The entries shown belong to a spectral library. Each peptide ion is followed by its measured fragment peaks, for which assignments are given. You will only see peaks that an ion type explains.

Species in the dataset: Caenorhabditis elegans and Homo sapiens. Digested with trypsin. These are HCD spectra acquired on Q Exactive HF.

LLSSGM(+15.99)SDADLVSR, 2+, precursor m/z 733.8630
    169.0972  780 internal VS-H2O
    173.1288  804 internal LS-CO
    175.1192  4316 y(1)
    183.1128  767 internal LS-H2O
    187.1082  699 internal VS
    199.1808  9999 a(2)
    201.1235  2023 internal LS
    205.0649  692 internal GM(+15.99)
    214.0826  1032 internal SSG-H2O
    227.1756  4768 b(2)
    229.1181  685 internal DL
    232.0932  613 internal SSG
    262.1508  2746 y(2)
    296.1974  695 b(3)-H2O
    314.2072  850 b(3)
    361.2205  1295 y(3)
    379.1281  948 internal SSGM(+15.99)
    474.3033  2181 y(4)
    505.2348  745 y(9)++
    589.3286  1027 y(5)
    660.3700  2656 y(6)
    844.4117  583 y(8)-H2O
    862.4265  4289 y(8)
    945.4601  875 y(9)-CH4SO
    1002.4826  1577 y(10)-CH4SO
    1066.4843  1380 y(10)
    1089.5192  1665 y(11)-CH4SO
    1153.5135  1514 y(11)
    1176.5535  4326 y(12)-CH4SO
    1240.5519  3000 y(12)
Confidence: 99%

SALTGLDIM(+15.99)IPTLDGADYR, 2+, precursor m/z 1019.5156
    143.1182  535 internal GL-CO
    159.0766  1158 b(2)
    171.1132  532 internal GL
    175.1196  1730 y(1)
    183.1499  778 internal IP-CO
    185.1290  539 internal AL
    187.1445  563 internal LT-CO
    197.1287  909 internal LT-H2O
    201.1235  1177 internal LD-CO
    211.1444  617 internal IP
    215.1393  1354 internal LT
    229.1169  685 internal LD
    244.1657  475 a(3)
    254.1500  859 b(3)-H2O
    261.1269  792 internal IM(+15.99)
    272.1603  1905 b(3)
    286.1410  663 internal GLD
    338.1825  8974 y(2)
    355.1989  609 b(4)-H2O
    373.2078  1066 b(4)
    376.1538  580 internal DIM(+15.99)
    387.1880  1774 internal TGLD
    412.2209  1653 b(5)-H2O
    430.2308  1053 b(5)
    453.2096  461 y(3)
    525.3044  579 b(6)-H2O
    543.3117  494 b(6)
    581.2686  5009 y(5)
    640.3258  795 b(7)-H2O
    696.2889  1102 y(6)
    809.3847  517 y(7)
    918.4656  685 b(9)
    989.4661  556 y(9)-H2O
    990.4573  568 y(9)-NH3
    1007.4817  9999 y(9)
    1120.5630  2162 y(10)
    1203.6038  1881 y(11)-CH4SO
    1267.5974  1460 y(11)
    1316.6805  1478 y(12)-CH4SO
    1380.6750  856 y(12)
    1495.7104  1188 y(13)
    1601.8135  797 y(15)-CH4SO
    1665.8031  540 y(15)
Confidence: 99%

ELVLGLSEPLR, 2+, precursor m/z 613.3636
    86.0971  9999 immonium L/I
    102.0555  1048 a(1)
    175.1192  2829 y(1)
    215.1391  7133 a(2)
    225.1239  622 b(2)-H2O
    243.1340  4194 b(2)
    324.1908  701 b(3)-H2O
    342.2056  824 b(3)
    357.7090  825 y(6)++
    368.2290  662 y(3)-NH3
    385.2560  1141 y(3)
    514.2965  554 y(4)
    601.3315  968 y(5)
    714.4141  1892 y(6)
    771.4379  3078 y(7)
    884.5226  2627 y(8)
    983.5914  888 y(9)
Confidence: 98%

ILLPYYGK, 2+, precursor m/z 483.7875
    70.0658  1645 immonium P
    84.0815  948 immonium K-NH3
    86.0971  9999 immonium L/I
    129.1025  1315 y(1)-H2O
    130.0864  602 y(1)-NH3
    136.0758  1705 immonium Y
    147.1128  1127 y(1)
    183.1491  584 internal LP-CO
    187.1081  239 y(2)-NH3
    199.1806  4016 a(2)
    204.1345  756 y(2)
    211.1442  483 internal LP
    227.1755  2829 b(2)
    233.1280  704 internal PY-CO
    261.1243  1247 internal PY
    314.1606  547 y(5)++
    367.1976  1990 y(3)
    374.2072  227 internal LPY
    424.1853  468 internal PYY
    481.2108  236 internal PYYG
    530.2621  458 y(4)
    627.3140  1987 y(5)
    740.4011  760 y(6)
Confidence: 99%

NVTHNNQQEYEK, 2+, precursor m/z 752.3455
    110.0718  5293 immonium H
    129.1028  4461 y(1)-H2O
    130.0864  3789 y(1)-NH3
    136.0759  4859 immonium Y
    147.1128  6610 y(1)
    186.1241  9999 a(2)
    211.1182  946 internal TH-CO
    214.1185  3542 b(2)
    239.1128  3198 internal TH
    252.1104  766 internal HN
    258.1442  3000 y(2)-H2O
    276.1561  2719 y(2)
    293.1124  776 internal EY
    298.1382  710 b(3)-NH3
    315.1654  1068 b(3)
    404.6859  814 b(7)++
    439.2187  3022 y(3)
    452.2250  1159 b(4)
    566.2676  932 b(5)
    568.2649  1413 y(4)
    586.7517  761 y(9)-NH3++
    595.2636  6726 y(9)++
    637.2741  1091 y(10)-NH3++
    645.7932  2578 y(10)++
    680.3090  1095 b(6)
    743.3385  1081 precursor-H2O++
    743.8311  1468 precursor-NH3++
    808.3687  1491 b(7)
    936.4280  803 b(8)
    938.4227  1518 y(7)
    1035.4384  779 y(8)-NH3
    1052.4626  4702 y(8)
    1065.4692  1881 b(9)
    1189.5176  2851 y(9)
    1290.5581  2582 y(10)
Confidence: 99%

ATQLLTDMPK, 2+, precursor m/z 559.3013
    84.0450  2202 immonium Q-NH3
    84.0815  1863 immonium K-NH3
    86.0971  9999 immonium L/I
    88.0398  526 immonium D
    101.0715  3640 immonium Q
    129.1025  2198 y(1)-H2O
    130.0867  1169 y(1)-NH3
    145.0972  1642 a(2)
    147.1130  2423 y(1)
    155.0815  1704 b(2)-H2O
    173.0922  1573 b(2)
    226.1547  801 y(2)-H2O
    244.1656  4336 y(2)
    283.1407  1525 b(3)-H2O
    301.1515  704 b(3)
    330.1646  695 internal LTD
    375.2063  1061 y(3)
    464.2534  874 y(8)-H2O++
    490.2316  541 y(4)
    591.2827  1468 y(5)
    704.3665  1528 y(6)
    817.4520  986 y(7)
Confidence: 99%